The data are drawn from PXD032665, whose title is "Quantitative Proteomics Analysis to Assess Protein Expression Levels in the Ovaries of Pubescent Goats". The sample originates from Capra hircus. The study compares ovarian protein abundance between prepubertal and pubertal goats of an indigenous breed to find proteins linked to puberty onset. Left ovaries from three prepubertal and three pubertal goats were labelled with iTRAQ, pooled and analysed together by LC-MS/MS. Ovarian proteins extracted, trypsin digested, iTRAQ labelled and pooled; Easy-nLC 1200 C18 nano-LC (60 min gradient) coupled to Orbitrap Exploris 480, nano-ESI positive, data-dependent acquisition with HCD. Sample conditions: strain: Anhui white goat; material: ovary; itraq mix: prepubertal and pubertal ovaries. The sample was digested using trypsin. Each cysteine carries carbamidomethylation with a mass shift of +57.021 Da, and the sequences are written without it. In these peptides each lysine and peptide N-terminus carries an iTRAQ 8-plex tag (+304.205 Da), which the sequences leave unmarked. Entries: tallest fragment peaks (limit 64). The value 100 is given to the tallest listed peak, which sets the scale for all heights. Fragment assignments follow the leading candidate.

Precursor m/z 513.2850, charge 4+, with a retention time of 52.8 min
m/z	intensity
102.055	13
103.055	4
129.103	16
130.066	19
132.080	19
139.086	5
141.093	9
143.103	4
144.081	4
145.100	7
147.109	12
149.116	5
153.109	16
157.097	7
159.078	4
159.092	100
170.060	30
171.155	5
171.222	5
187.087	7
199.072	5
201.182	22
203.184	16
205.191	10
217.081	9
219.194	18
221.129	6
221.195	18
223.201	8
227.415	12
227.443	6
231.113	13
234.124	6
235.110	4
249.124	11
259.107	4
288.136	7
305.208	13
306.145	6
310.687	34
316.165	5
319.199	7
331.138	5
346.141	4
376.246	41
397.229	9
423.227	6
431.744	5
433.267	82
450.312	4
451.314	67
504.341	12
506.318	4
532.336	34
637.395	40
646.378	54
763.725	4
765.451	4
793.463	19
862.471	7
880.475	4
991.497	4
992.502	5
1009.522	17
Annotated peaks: 451.314 is y1 +K, 637.395 is y2 +W, 319.199 is y2^2, 376.246 is b1 +A, 433.267 is b2 +G, 532.336 is b3 +V, 646.378 is b4 +N, 880.475 is b6 +FS, 1009.522 is b7 +E, 310.687 is y2-NH3^2, 862.471 is b6-H2O, 991.497 is b7-H2O, 992.502 is b7-NH3, 504.341 is a3, 129.103 is int(GV-CO), 157.097 is int(GV), 217.081 is int(SE), 306.145 is int(FTG), 102.055 is E immonium, 159.092 is W immonium, 305.208 is tag ion
Potential peptides:
1) AGVNFSEFTGVWK (prob. 99%)
PTMs: only the fixed ones | Elemental formula: C82[13C]14H144N22[15N]2O25 | Mass error: -1.7 ppm | Explained intensity: 60% | Cleavages seen: 8 of 12 | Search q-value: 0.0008